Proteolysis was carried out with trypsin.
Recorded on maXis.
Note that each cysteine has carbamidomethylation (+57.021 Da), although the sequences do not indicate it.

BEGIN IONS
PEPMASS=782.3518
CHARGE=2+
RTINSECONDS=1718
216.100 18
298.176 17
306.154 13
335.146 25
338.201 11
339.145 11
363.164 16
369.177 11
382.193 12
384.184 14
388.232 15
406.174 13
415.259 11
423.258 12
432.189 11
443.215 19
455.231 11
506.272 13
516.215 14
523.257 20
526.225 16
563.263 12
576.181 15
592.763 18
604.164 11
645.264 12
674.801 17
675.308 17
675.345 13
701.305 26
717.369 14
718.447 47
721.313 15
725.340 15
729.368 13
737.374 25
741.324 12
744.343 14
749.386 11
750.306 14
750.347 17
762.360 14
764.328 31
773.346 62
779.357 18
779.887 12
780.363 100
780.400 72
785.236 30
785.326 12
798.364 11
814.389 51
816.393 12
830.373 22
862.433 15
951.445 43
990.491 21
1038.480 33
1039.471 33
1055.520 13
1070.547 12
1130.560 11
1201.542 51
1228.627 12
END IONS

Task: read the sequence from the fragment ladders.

The uncharged mass of the precursor at m/z 782.3518 (2+) is 1562.689 Da.

y fragments, read from the C-terminus, starting with one water and one proton (19.018):
y2 306.154: +287.136 = possibly M + R, or T + W
y3 443.215: +137.061 = H
y5 701.305: +258.090 = a mass that would fit E + E
y6 814.389: +113.084 = L/I
y7 951.445: +137.056 = H
y8 1038.480: +87.035 = S
y9 1201.542: +163.062 = Y
Between the last y ion and the whole peptide (MH+): 362.15 = residues left unassigned

b series, N-terminal residue first, counted from a proton (1.007):
b2 216.100: +215.093 = possibly N + T, or Q + S
b3 363.164: +147.064 = F
b4 526.225: +163.061 = Y
b6 750.306: +224.081 = possibly H + S

Combined: <215.093>FYSHL<258.090>H<287.136>. These steps give only the mass of each gap. Mass does not tell L from I, so L stands for either.

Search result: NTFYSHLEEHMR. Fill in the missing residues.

The gap of 215.093 is NT, calculated 215.091.
The gap of 258.090 is EE, calculated 258.085.
The gap of 287.136 is MR, calculated 287.142.
Calculated mass 1562.694 Da; observed 1562.689 Da.

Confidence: confident, 99%
Marked peaks: b2 at 216.10, y2 at 306.15, b3 at 363.16, y3 at 443.22, b4 at 526.23, y9-NH3++ at 592.76, y10++ at 674.80, y10++ iso1 at 675.31, y5 at 701.31, y11++ at 725.34, b6 at 750.31, p-H2O++ at 773.35, y6 at 814.39, y7 at 951.45, y8 at 1038.48, y9 at 1201.54